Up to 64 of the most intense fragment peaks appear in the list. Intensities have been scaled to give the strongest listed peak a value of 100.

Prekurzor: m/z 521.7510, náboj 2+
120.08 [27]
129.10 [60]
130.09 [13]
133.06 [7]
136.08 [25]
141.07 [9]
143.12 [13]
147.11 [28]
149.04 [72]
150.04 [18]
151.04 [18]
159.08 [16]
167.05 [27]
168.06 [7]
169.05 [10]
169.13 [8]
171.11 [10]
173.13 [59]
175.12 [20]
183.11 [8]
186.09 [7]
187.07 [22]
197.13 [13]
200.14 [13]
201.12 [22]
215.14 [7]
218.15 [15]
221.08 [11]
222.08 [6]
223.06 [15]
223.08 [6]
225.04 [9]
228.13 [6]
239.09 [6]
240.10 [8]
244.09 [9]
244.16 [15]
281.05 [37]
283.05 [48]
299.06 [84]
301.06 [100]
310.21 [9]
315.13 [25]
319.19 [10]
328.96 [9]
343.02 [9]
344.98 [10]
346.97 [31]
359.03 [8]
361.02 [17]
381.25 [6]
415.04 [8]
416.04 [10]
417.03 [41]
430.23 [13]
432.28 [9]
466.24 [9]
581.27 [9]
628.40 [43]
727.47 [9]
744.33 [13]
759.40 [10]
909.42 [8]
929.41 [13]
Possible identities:
- LGQYDFSGR, probable, 90%
Mods: none
Explained intensity: 11%
Protein: Beta-galactosidase 6 (BGAL6, Q9FFN4)
Position in protein: 91-99
Species: Arabidopsis thaliana
Stretches of unproven order: F6-G8
Ion assignments:
Imm-F 120.08
Imm-Y 136.08
a2+ 143.12
b2+ 171.11
y1+ 175.12
y4+ 466.24
y5+ 581.27
y6+ 744.33
y8+ 929.41

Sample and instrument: Species: Arabidopsis thaliana. The protease here was trypsin. Spectra were recorded on Orbitrap Exploris 480 using HCD fragmentation.